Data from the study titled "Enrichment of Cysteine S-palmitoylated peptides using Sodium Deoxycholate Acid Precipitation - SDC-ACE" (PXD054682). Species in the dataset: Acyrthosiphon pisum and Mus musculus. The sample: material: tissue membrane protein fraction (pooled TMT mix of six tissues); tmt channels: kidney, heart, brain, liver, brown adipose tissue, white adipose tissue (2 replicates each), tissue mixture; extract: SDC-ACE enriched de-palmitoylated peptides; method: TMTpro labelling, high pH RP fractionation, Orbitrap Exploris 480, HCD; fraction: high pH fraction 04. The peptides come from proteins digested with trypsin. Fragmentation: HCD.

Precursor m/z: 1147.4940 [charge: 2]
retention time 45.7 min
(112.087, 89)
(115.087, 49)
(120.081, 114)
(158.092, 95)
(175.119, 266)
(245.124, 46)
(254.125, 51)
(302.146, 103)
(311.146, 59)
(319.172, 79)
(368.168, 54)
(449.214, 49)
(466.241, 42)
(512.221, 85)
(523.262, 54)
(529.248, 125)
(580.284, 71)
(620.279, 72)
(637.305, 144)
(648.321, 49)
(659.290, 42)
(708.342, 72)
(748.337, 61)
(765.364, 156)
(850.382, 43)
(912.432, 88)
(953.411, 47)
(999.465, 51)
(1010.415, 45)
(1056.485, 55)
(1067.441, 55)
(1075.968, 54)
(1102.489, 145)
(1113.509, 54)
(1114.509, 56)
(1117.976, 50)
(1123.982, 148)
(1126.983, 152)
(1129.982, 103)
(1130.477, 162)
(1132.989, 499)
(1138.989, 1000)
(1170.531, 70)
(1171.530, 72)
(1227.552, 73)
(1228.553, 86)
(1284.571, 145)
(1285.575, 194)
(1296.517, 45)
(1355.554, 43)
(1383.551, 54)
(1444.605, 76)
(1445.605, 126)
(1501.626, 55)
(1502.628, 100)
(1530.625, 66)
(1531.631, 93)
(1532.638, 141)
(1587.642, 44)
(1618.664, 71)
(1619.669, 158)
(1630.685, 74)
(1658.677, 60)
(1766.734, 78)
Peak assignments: 175.119 (y1 +R), 319.172 (y3 +GS), 466.241 (y4 +F), 523.262 (y5 +G), 580.284 (y6 +G), 637.305 (y7 +G), 708.342 (y8 +A), 765.364 (y9 +G), 912.432 (y10 +F), 999.465 (y11 +S), 1056.485 (y12 +G), 1113.509 (y13 +G), 1170.531 (y14 +G), 1227.552 (y15 +G), 1284.571 (y16 +G), 1444.605 (y17 +C[Carbamidomethyl]), 1531.631 (y18 +S), 1618.664 (y19 +S), 529.248 (b7), 850.382 (b10 +FSS), 1010.415 (b11 +C[Carbamidomethyl]), 1067.441 (b12 +G), 158.092 (y1-NH3), 245.124 (y2-NH3), 302.146 (y3-NH3), 449.214 (y4-NH3), 620.279 (y7-NH3), 748.337 (y9-NH3), 512.221 (b7-NH3), 659.290 (b8-NH3), 1138.989 (prec-NH3^2), 112.087 (imm R-NH3), 120.081 (imm F), 1114.509 (y13+i), 1171.530 (y14+i), 1228.553 (y15+i), 1285.575 (y16+i), 1445.605 (y17+i), 1532.638 (y18+i)
Proposed peptide: SGGGGGRFSSC[Carbamidomethyl]GGGGGSFGAGGGFGSR (firm, 99%)
Mods: carbamidomethylation on C11
Formula: C92H136N34O34S
Calculated monoisotopic mass: 2292.9679 Da
Error: +2.4 ppm
Intensity explained: 64%
Bonds covered: 19 of 26
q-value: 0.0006
Protein match: Keratin, type II cytoskeletal 1 (KRT1, P04264)
Species: Homo sapiens
Neutral mass: 2292.973 Da
Residues whose order the peaks leave open: S1-R7, G25-S26